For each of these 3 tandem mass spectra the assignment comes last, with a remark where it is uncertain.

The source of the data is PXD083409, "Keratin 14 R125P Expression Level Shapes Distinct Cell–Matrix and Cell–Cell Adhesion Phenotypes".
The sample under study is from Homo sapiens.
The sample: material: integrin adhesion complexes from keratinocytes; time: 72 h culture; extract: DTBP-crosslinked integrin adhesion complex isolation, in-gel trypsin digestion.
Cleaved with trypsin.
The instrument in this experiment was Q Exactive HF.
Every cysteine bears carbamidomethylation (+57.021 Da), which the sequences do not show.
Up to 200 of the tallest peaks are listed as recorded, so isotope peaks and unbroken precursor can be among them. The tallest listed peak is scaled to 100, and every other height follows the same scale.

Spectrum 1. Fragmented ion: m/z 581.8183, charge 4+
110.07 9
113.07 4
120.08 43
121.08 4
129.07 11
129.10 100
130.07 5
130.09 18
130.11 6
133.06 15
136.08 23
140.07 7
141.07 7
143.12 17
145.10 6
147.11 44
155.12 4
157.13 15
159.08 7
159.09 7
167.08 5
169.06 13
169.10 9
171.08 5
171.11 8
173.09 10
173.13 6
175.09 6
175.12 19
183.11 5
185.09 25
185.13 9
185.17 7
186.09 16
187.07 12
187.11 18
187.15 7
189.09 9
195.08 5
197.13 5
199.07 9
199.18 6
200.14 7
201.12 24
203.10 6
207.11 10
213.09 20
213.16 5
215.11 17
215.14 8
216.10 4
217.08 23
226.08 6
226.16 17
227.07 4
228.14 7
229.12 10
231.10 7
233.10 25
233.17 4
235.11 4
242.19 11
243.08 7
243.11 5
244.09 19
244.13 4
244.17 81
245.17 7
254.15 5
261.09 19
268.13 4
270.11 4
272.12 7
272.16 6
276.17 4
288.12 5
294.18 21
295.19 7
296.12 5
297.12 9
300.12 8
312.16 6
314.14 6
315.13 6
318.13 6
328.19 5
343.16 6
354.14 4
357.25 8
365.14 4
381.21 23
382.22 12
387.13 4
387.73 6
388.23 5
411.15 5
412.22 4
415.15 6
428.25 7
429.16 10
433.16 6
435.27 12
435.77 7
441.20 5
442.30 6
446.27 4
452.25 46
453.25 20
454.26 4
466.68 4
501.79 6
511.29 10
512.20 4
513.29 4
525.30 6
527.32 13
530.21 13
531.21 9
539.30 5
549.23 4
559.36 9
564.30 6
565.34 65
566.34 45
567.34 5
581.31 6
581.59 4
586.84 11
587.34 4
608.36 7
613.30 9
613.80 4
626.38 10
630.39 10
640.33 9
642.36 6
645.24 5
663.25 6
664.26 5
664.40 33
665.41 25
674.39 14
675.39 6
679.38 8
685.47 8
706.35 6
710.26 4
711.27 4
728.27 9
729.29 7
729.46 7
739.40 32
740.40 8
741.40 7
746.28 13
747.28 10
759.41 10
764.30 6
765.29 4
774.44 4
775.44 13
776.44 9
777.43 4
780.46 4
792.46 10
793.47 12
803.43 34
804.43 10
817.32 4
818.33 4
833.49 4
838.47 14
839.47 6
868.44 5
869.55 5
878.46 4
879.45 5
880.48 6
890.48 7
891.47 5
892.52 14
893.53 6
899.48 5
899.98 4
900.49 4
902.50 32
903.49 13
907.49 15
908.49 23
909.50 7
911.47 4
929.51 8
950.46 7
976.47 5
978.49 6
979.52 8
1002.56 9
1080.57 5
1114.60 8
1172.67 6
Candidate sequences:
1) VDIKAPDVEGQGLDW(+15.99)SLKIPK (confidence 70%)
2) another sequence or form (confidence 30%)
Ion assignments:
mz,ion
147.11,y1
244.17,y2
357.25,y3
685.47,y6
1002.56,y8
501.79,y8++
1172.67,y10
586.84,y10++
679.38,y12++
899.48,y16++
215.11,b2
328.19,b3
527.32,b5
739.40,b7
838.47,b8
129.10,y1-H2O
130.09,y1-NH3
226.16,y2-H2O
435.27,y7-H2O++
642.36,y11-NH3++
890.48,y16-H2O++
1080.57,b20-H2O++
187.11,a2
243.11,internal GQG
297.12,internal EGQ-H2O
312.16,internal PDV
315.13,internal EGQ
412.22,internal KAPD
428.25,internal DIKA
441.20,internal PDVE
442.30,internal SLKI
159.09,imm. W
130.11,y1-H2O 13C
245.17,y2 13C
435.77,y7-H2O++ 13C
587.34,y10++ 13C
740.40,b7 13C
741.40,b7 13C2
839.47,b8 13C
899.98,y16++ 13C

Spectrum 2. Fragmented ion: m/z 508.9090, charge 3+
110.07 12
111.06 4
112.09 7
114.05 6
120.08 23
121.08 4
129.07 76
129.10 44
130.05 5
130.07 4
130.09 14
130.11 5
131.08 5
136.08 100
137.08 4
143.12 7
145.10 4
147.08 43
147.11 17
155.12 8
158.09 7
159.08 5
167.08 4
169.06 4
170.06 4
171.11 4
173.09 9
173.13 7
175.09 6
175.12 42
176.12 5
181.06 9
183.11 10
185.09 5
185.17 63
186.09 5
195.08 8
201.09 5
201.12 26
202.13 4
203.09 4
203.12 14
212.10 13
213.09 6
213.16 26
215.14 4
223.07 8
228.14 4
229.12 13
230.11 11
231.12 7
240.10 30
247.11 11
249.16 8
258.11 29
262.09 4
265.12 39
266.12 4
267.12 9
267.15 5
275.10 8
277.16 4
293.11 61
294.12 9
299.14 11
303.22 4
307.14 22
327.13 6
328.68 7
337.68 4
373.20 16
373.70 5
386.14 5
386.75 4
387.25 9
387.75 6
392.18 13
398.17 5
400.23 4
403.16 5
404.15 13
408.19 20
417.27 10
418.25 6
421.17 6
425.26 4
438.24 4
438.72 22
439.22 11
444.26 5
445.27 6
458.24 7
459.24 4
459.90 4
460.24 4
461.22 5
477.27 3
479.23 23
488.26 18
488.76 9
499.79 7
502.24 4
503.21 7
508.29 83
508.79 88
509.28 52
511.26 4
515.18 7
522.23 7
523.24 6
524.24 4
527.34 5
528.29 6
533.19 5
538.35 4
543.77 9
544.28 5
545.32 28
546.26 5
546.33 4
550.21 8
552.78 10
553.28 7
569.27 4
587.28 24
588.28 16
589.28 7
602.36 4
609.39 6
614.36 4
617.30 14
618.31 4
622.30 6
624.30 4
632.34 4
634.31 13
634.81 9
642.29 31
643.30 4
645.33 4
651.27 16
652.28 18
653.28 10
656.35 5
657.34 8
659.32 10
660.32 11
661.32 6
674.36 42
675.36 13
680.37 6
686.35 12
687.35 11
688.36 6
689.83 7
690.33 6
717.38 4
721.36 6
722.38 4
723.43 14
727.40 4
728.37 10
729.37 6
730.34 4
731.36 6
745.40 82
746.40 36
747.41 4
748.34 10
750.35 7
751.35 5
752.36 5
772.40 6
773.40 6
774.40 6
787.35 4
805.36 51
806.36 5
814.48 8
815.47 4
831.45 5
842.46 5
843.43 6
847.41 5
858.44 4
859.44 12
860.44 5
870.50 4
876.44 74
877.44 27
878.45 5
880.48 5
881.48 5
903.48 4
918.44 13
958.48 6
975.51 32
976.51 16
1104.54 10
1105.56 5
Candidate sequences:
1) (+42.01)-SQYEVMAEQNRK (confidence 85%)
2) another sequence or form (confidence 15%)
Modifications: acetylation on the N-terminus | Error: +0.9 ppm | Backbone bonds with an ion: 10 of 11 | Source protein: Keratin, type I cytoskeletal 19 (KRT19, P08727)
Ion assignments:
mz,ion
147.11,y1
303.22,y2
545.32,y4
674.36,y5
337.68,y5++
745.40,y6
373.20,y6++
876.44,y7
438.72,y7++
975.51,y8
488.26,y8++
552.78,y9++
634.31,y10++
130.05,b1
258.11,b2
421.17,b3
550.21,b4
129.10,y1-H2O
130.09,y1-NH3
400.23,y3-NH3
528.29,y4-NH3
656.35,y5-H2O
657.34,y5-NH3
328.68,y5-H2O++
728.37,y6-NH3
958.48,y8-NH3
543.77,y9-H2O++
689.83,y11-NH3++
240.10,b2-H2O
403.16,b3-H2O
404.15,b3-NH3
533.19,b4-NH3
230.11,a2
392.18,internal YEV
112.09,imm. R-NH3
136.08,imm. Y
137.08,imm. Y 13C
373.70,y6++ 13C
439.22,y7++ 13C
488.76,y8++ 13C
544.28,y9-H2O++ 13C
553.28,y9++ 13C
634.81,y10++ 13C
675.36,y5 13C
690.33,y11-NH3++ 13C
746.40,y6 13C
747.41,y6 13C2
877.44,y7 13C
878.45,y7 13C2
976.51,y8 13C

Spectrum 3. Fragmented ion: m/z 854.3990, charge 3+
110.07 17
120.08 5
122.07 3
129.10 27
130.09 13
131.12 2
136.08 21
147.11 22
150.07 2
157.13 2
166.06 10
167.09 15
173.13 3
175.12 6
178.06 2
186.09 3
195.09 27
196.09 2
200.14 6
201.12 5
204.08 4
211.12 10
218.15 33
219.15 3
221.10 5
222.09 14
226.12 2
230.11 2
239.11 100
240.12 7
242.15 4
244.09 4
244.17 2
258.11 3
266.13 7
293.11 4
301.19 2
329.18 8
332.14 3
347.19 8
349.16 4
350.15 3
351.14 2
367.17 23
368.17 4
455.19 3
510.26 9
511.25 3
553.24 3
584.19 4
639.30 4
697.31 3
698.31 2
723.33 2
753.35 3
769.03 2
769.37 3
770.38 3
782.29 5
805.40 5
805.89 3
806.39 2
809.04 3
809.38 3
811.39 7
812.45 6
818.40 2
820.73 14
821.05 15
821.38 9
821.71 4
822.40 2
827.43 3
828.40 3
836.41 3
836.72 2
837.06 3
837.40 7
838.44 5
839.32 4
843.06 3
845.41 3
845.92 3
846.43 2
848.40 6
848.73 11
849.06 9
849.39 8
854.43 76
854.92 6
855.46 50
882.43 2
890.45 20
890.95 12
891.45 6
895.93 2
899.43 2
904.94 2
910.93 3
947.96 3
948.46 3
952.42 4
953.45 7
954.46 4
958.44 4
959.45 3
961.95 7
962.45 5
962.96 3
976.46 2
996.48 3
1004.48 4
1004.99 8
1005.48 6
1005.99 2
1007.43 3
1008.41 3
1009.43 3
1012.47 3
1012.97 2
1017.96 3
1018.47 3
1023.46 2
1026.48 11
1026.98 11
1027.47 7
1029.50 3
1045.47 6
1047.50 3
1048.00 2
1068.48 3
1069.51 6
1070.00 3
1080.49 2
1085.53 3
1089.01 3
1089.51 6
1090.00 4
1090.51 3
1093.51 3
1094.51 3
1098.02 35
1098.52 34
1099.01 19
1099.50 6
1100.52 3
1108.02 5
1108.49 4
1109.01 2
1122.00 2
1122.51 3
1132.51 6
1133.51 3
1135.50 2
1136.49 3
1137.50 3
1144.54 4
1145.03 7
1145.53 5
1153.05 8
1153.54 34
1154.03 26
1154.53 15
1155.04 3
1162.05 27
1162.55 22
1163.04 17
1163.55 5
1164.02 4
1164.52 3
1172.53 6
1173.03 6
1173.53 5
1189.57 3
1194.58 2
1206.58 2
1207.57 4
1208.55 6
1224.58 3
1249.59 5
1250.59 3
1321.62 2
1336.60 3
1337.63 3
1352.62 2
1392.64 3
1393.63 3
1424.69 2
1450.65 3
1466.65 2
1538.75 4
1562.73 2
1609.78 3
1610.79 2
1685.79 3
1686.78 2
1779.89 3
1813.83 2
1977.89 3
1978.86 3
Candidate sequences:
1) THQGENN(+0.98)GLANSIRDSLNEYEAK (confidence 98%)
Modifications: deamidation on N7 | Error: -1.5 ppm | Backbone bonds with an ion: 21 of 22 | Source protein: Laminin subunit alpha-3 (LAMA3, Q16787)
Ion assignments:
mz,ion
147.11,y1
218.15,y2
347.19,y3
510.26,y4
639.30,y5
753.35,y6
953.45,y8
1068.48,y9
1224.58,y10
1424.69,y12
1538.75,y13
1609.78,y14
805.40,y14++
1779.89,y16
890.45,y16++
947.96,y17++
1004.99,y18++
1069.51,y19++
1098.02,y20++
1162.05,y21++
820.73,y22+++
239.11,b2
367.17,b3
553.24,b5
839.32,b8
952.42,b9
1023.46,b10
1137.50,b11
1337.63,b13
848.40,b16++
904.94,b17++
961.95,b18++
1026.48,b19++
1108.02,b20++
1172.53,b21++
129.10,y1-H2O
130.09,y1-NH3
200.14,y2-H2O
201.12,y2-NH3
329.18,y3-H2O
1206.58,y10-H2O
1207.57,y10-NH3
996.48,y18-NH3++
1089.01,y20-H2O++
1089.51,y20-NH3++
1153.05,y21-H2O++
1153.54,y21-NH3++
221.10,b2-H2O
349.16,b3-H2O
350.15,b3-NH3
895.93,b17-H2O++
1017.96,b19-NH3++
1099.50,b20-NH3++
1164.02,b21-NH3++
211.12,a2
848.73,parent-NH3+++
186.09,internal QG
242.15,internal GLA
244.09,internal EN
266.13,internal HQ
293.11,internal EY
110.07,imm. H
136.08,imm. Y
219.15,y2 13C
240.12,b2 13C
368.17,b3 13C
805.89,y14++ 13C
806.39,y14++ 13C2
849.06,parent-NH3+++ 13C
849.39,parent-NH3+++ 13C2
890.95,y16++ 13C
891.45,y16++ 13C2
948.46,y17++ 13C
954.46,y8 13C
962.45,b18++ 13C
962.96,b18++ 13C2
1005.48,y18++ 13C
1005.99,y18++ 13C2
1018.47,b19-NH3++ 13C
1026.98,b19++ 13C
1027.47,b19++ 13C2
1090.00,y20-NH3++ 13C
1090.51,y20-NH3++ 13C2
1098.52,y20++ 13C
1099.01,y20++ 13C2
1154.03,y21-NH3++ 13C
1154.53,y21-NH3++ 13C2
1162.55,y21++ 13C
1163.04,y21++ 13C2
1163.55,y21++ 13C3
1164.52,b21-NH3++ 13C
1173.03,b21++ 13C
1173.53,b21++ 13C2
1610.79,y14 13C